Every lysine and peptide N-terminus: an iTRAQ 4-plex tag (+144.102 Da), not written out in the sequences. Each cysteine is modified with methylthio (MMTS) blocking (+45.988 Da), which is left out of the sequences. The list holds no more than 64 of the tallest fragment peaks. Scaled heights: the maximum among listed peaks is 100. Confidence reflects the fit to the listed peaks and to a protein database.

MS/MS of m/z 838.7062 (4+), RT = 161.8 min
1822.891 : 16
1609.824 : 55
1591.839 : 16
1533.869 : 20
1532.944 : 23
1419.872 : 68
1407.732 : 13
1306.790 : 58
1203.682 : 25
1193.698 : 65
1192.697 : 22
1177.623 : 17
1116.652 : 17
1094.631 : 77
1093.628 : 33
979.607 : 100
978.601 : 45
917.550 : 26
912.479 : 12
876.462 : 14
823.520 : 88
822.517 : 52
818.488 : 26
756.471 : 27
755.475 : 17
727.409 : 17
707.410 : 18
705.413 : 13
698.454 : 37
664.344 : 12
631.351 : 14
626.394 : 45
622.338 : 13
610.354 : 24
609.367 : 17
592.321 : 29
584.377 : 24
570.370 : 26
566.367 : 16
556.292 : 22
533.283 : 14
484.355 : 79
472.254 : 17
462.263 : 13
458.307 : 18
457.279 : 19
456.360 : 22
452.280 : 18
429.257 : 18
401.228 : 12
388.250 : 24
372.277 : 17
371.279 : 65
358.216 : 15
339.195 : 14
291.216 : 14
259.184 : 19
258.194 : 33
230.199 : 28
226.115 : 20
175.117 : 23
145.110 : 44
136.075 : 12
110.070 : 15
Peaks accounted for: 1609.82: b15, 145.11: tag ion, 592.32: y5, 818.49: y7, 917.55: y8, 570.37: b4, 1203.68: y11, 175.12: y1, 1116.65: y10, 1591.84: b15-H2O, 110.07: imm. H, 358.22: b2, 631.35: b12-NH3 2+, 705.41: y6, 401.23: y7-NH3 2+
Shortlist:
- VNVIHSGVGGITESDVNLAAASQAVIIGFNVR - 90%
Elemental formula: C144[13C]3H243N42[15N]O46; Calculated mass: 3350.8068 Da; Mass error: -3.3 ppm; Observed mass: 3350.796 Da; Order not fixed by the main ion series: V1-N2, V3-I4, H5-D15, V16-A21, Q23-A24, G28-V31

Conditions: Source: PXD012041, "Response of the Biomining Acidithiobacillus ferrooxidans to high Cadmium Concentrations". Taxon: Acidithiobacillus ferrooxidans ATCC 53993. Sample details: strain: ATCC 53993; material: cells; itraq mix: control (114), adapted to 100 mM CdSO4 (115), 60 min shock in 75 mM CdSO4 (116). Protease for the digest: trypsin. Spectrometer: TripleTOF 5600.